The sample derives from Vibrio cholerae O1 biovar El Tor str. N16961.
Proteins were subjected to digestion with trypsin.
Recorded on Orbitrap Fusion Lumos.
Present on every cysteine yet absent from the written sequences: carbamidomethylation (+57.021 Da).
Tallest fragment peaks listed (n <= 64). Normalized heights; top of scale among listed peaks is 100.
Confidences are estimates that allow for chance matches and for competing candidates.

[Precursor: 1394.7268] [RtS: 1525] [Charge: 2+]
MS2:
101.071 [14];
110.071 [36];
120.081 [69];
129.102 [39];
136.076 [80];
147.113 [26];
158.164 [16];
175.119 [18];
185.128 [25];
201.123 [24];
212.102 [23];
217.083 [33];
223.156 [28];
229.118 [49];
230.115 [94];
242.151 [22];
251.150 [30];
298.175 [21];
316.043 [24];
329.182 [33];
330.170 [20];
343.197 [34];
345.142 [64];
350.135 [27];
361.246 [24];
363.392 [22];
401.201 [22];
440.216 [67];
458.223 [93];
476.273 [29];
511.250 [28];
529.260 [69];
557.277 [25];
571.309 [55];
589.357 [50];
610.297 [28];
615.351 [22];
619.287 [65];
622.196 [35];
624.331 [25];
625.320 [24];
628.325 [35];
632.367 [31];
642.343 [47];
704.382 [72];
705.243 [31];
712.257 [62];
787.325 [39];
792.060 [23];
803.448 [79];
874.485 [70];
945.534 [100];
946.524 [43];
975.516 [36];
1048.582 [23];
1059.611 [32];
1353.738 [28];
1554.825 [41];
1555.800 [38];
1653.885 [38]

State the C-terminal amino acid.
It is lysine (K).

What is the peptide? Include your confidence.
{"LDTQIAVSGSYVSDFFIAAVDLDLTK": "90%"}

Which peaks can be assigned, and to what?
101.071 immonium Q, 120.081 immonium F, 129.102 y1-H2O, 136.076 immonium Y, 147.113 y1, 185.128 int(IA), 201.123 a2, 212.102 int(TQ-H2O), 217.083 int(DT), 229.118 b2, 230.115 int(TQ), 242.151 int(QI), 330.170 b3, 343.197 int(TQI), 345.142 int(DTQ), 350.135 int(SDF), 361.246 y3, 440.216 b4-H2O, 458.223 b4, 476.273 y4, 571.309 b5, 589.357 y5, 624.331 b6-H2O, 625.320 b6-NH3, 642.343 b6, 704.382 y6, 803.448 y7, 874.485 y8, 945.534 y9, 1554.825 y14, 1653.885 y15

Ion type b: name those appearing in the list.
b2, b3, b4, b5 and b6.

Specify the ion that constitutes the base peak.
Ion: y9. m/z: 945.534. Corresponds to the last 9 residues (AAVDLDLTK), charge 1+.

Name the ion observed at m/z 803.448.
m/z 803.448 is assigned as y7, that is, the last 7 residues (VDLDLTK), charge 1+.